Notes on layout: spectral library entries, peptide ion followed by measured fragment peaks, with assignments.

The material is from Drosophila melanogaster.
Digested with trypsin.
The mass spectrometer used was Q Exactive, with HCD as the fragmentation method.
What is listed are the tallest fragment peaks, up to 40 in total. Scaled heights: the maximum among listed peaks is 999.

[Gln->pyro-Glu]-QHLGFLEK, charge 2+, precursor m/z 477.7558
102.055 / 100 [immonium E] | 110.071 / 236 [immonium H] | 120.081 / 865 [immonium F] | 129.102 / 458 [y1-H2O] | 130.086 / 283 [y1-NH3] | 136.075 / 90 | 147.113 / 407 [y1] | 159.112 / 90
169.133 / 98 | 187.144 / 152 | 214.143 / 119 | 215.139 / 121 | 218.150 / 114 | 221.103 / 546 [a2] | 226.155 / 98 | 240.134 / 92
244.165 / 350 | 249.098 / 999 [b2] | 258.145 / 197 [y2-H2O] | 276.155 / 148 [y2] | 298.176 / 100 | 318.180 / 149 [LGF internal] | 362.181 / 151 [b3] | 389.241 / 120 [y3]
390.209 / 192 | 418.229 / 103 | 419.201 / 236 [b4] | 432.755 / 139 | 446.753 / 230 | 448.219 / 227 | 519.291 / 123 | 538.277 / 200 [a5]
547.286 / 212 | 559.345 / 104 | 566.270 / 201 [b5] | 566.364 / 89 | 593.329 / 256 [y5] | 604.329 / 101 | 706.415 / 129 [y6] | 892.497 / 106
Certainty: 99%

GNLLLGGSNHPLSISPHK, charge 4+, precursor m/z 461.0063
102.055 / 172 | 110.072 / 711 [immonium H] | 114.092 / 231 | 120.081 / 480 | 127.050 / 345 | 128.107 / 173 | 129.102 / 480 [y1-H2O] | 130.086 / 212 [y1-NH3]
147.113 / 355 [y1] | 155.045 / 289 [b2-NH3] | 172.072 / 999 [b2] | 173.129 / 291 | 175.119 / 185 | 199.180 / 740 | 201.123 / 258 | 204.134 / 223
227.175 / 296 | 234.145 / 151 | 235.119 / 272 | 240.134 / 439 | 266.162 / 137 [y2-H2O] | 284.171 / 278 [y2] | 285.155 / 402 [b3] | 291.166 / 378
353.218 / 331 | 359.028 / 315 | 381.224 / 497 [y3] | 404.251 / 340 | 425.187 / 295 | 429.087 / 161 | 453.183 / 292 | 468.257 / 172 [y4]
477.244 / 293 | 503.320 / 154 | 604.365 / 317 | 637.338 / 138 [y12²⁺] | 662.315 / 218 | 665.847 / 652 [y13²⁺] | 694.353 / 143 | 878.506 / 538 [y8]
Certainty: 99%

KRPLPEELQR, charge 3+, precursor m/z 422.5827
101.071 / 200 [immonium Q] | 102.055 / 231 [immonium E] | 110.072 / 482 | 115.087 / 157 | 120.081 / 335 | 129.102 / 999 | 130.086 / 250 | 136.076 / 560
143.081 / 180 | 147.113 / 370 | 173.128 / 238 | 175.119 / 503 [y1] | 185.165 / 217 | 187.144 / 244 | 197.165 / 111 | 201.124 / 203
244.165 / 217 | 246.181 / 118 | 272.135 / 149 | 331.197 / 111 | 341.218 / 238 | 407.737 / 104 | 408.238 / 107 | 416.259 / 141 [y3]
437.771 / 110 | 438.271 / 124 | 463.245 / 223 | 466.276 / 114 | 467.343 / 109 [a4] | 478.314 / 146 [b4-NH3] | 495.345 / 125 [b4] | 501.269 / 124
512.780 / 423 | 545.306 / 158 [y4] | 565.261 / 168 | 569.323 / 256 [y9²⁺] | 656.337 / 119 [y5-H2O] | 674.344 / 150 [y5] | 705.293 / 106 | 925.489 / 211
Certainty: 99%